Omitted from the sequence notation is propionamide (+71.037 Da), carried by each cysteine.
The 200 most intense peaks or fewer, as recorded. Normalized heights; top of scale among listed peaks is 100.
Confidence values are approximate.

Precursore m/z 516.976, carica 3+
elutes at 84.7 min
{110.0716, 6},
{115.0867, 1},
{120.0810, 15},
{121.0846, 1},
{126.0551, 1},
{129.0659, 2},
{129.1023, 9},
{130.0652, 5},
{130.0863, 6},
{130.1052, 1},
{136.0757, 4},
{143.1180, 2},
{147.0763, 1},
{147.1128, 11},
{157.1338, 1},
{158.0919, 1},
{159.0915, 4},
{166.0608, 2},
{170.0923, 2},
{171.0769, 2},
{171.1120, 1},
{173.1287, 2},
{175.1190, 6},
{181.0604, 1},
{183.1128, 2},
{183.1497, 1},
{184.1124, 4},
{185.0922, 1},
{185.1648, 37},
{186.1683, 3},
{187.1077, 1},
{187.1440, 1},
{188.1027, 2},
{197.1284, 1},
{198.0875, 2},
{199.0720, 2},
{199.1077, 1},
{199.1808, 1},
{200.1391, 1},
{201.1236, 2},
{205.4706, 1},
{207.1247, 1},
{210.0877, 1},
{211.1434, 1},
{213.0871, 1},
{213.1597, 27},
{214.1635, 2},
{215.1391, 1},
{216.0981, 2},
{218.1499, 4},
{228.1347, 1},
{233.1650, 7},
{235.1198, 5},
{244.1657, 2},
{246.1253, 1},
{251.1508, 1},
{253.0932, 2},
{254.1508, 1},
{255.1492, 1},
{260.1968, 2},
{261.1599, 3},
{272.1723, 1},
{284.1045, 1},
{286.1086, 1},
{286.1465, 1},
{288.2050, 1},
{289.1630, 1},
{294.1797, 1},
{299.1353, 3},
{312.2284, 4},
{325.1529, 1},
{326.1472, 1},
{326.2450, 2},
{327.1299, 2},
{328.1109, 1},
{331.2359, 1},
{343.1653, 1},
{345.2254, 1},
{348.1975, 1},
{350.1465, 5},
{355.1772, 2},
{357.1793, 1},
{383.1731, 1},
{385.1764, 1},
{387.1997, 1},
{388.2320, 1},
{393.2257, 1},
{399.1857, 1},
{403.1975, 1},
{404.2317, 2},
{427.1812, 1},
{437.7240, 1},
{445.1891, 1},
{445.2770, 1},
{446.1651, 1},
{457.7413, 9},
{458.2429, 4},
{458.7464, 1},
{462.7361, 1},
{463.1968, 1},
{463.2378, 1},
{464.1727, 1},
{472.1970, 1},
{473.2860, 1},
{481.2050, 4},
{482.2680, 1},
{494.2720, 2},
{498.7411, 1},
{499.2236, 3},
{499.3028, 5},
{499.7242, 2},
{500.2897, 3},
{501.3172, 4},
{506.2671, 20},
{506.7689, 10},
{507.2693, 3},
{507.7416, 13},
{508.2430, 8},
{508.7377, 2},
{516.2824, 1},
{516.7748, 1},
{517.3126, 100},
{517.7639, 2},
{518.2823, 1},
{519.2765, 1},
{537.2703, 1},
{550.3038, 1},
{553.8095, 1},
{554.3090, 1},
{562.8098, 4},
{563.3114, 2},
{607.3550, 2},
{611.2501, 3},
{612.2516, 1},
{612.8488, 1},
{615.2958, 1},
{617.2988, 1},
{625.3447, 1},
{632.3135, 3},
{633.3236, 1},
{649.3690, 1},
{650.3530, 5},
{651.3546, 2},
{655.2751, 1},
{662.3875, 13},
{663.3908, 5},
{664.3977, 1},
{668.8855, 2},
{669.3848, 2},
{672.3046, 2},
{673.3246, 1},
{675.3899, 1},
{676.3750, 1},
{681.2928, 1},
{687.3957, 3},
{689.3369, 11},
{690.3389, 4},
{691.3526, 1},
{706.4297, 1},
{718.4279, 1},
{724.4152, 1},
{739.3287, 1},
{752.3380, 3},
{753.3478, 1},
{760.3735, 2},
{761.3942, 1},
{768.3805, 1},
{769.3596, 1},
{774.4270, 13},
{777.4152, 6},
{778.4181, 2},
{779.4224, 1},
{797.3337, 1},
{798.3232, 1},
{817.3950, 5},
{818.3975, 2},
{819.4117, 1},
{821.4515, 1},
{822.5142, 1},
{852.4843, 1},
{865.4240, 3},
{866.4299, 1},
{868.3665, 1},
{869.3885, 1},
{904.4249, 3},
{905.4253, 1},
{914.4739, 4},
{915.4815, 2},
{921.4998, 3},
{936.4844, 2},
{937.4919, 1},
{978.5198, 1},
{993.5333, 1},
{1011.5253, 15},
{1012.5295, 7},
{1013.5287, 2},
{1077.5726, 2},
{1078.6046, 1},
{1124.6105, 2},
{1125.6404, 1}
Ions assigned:
ion	m/z
H immonium	110.0716
F immonium	120.0810
F immonium M+1	121.0846
y1-H2O	129.1023
y1-NH3	130.0863
y1-H2O M+1	130.1052
y1	147.1128
int. LP-CO	183.1497
int. PS	185.0922
a2	185.1648
a2 M+1	186.1683
int. PH-CO	207.1247
int. LP	211.1434
int. DP	213.0871
b2	213.1597
b2 M+1	214.1635
int. PH	235.1198
int. HD	253.0932
y2	260.1968
int. VLV	312.2284
b3	326.2450
y3	331.2359
int. PHD	350.1465
int. PSFA	403.1975
y8^2	457.7413
y8^2 M+1	458.2429
y8^2 M+2	458.7464
y9^2	506.2671
y9^2 M+1	506.7689
y9^2 M+2	507.2693
int. PSFAI	516.2824
y10-H2O^2	553.8095
y10-H2O^2 M+1	554.3090
y10^2	562.8098
y10^2 M+1	563.3114
y6	662.3875
y6 M+1	663.3908
y6 M+2	664.3977
y12^2	668.8855
y12^2 M+1	669.3848
y7	777.4152
y7 M+1	778.4181
y7 M+2	779.4224
y8	914.4739
y8 M+1	915.4815
y9	1011.5253
y9 M+1	1012.5295
y9 M+2	1013.5287
y10	1124.6105
Peptide call: IVLVLPHDPSFAIK (prob. 99%)
Monoisotopic mass: 1547.9076 Da
Share of listed intensity explained: 41%
Backbone bonds with an ion: 10 of 13
Source protein: N-acetyltransferase ESCO2 (ESCO2, Q56NI9)
Residues: 437-450
Protein's organism: Homo sapiens
Observed mass: 1547.906 Da
Order not fixed by the main ion series: I1-V2, P9-F11

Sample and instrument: Sample species: Homo sapiens. Digest: trypsin. Instrument: Q Exactive HF, HCD.